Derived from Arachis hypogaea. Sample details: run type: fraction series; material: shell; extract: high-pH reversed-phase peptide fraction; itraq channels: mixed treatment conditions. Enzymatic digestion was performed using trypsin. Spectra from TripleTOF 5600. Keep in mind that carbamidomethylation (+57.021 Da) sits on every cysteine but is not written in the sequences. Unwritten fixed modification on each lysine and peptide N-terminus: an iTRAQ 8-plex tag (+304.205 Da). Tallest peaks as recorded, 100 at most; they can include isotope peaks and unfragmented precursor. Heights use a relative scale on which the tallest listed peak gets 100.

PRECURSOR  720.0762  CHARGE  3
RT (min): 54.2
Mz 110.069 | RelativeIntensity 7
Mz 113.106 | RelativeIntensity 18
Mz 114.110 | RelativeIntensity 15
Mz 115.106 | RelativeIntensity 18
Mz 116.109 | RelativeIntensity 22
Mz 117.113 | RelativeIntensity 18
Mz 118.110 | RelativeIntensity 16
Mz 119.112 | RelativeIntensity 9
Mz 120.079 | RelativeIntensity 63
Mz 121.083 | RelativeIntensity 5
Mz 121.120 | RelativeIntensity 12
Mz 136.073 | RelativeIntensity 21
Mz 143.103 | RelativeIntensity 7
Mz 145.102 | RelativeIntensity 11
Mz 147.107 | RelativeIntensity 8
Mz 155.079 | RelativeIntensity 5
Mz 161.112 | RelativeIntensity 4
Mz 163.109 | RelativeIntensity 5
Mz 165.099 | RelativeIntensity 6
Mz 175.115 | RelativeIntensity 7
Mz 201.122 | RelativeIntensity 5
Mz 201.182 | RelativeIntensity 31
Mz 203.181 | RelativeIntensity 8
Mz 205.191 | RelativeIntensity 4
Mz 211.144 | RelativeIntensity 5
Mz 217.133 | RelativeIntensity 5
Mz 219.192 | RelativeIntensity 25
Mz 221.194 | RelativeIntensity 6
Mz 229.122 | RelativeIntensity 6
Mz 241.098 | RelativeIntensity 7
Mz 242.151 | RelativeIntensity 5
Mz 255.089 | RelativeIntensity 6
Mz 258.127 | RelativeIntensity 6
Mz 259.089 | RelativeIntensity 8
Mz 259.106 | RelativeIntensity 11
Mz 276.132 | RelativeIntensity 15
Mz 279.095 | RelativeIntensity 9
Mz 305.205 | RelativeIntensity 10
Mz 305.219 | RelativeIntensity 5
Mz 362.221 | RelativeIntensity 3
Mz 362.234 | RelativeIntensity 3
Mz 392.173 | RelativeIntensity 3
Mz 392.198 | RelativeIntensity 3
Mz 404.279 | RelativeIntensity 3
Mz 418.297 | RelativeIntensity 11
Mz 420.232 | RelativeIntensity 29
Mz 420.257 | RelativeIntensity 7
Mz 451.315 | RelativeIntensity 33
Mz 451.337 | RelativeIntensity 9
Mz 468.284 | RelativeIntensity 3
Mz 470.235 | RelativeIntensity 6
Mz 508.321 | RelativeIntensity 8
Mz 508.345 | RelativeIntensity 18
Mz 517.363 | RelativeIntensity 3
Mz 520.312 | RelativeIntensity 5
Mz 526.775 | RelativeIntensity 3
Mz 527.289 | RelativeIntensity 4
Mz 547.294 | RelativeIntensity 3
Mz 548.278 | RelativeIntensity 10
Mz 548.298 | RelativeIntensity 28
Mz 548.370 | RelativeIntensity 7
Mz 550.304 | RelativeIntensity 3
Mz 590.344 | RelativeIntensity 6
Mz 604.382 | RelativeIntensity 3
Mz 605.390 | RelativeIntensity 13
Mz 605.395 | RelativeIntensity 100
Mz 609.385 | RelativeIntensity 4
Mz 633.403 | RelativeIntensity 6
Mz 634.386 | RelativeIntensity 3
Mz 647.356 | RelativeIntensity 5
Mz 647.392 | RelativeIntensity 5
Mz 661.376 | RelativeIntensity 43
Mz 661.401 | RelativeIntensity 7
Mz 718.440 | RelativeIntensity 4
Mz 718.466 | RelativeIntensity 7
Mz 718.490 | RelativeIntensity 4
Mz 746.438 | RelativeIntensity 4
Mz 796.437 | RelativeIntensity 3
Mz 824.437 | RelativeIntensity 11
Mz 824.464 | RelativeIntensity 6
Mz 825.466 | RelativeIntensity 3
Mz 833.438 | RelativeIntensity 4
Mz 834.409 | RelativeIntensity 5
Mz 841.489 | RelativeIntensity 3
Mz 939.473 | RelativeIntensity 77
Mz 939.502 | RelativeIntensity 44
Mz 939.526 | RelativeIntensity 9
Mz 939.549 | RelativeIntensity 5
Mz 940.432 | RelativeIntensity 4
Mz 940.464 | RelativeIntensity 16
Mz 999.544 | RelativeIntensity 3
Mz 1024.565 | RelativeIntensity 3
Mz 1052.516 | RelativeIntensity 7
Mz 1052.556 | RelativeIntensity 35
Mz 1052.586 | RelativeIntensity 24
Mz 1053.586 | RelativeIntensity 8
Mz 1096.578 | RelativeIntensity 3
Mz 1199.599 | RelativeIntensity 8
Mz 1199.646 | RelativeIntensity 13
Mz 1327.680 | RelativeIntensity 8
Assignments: reporter ion = 113.106, reporter ion = 114.110, reporter ion = 115.106, reporter ion = 116.109, reporter ion = 117.113, reporter ion = 118.110, reporter ion = 119.112, reporter ion = 121.120, Imm-Y = 136.073, b1 = 420.232, y1 = 451.315, y2 = 508.345, a2 = 520.312, b2 = 548.298, y3 = 605.390, b3 = 661.376, y4 = 718.466, b4 = 824.437, b5 = 939.473, a6 = 1024.565, b6 = 1052.556, b7 = 1199.646, b8 = 1327.680
Proposed sequence: DQIYDIFQLLPGK
Certainty: 99%
Monoisotopic mass: 2157.2295 Da | Intensity explained: 40% | Bonds covered: 12 of 12 | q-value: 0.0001 | Measured neutral mass: 2157.207 Da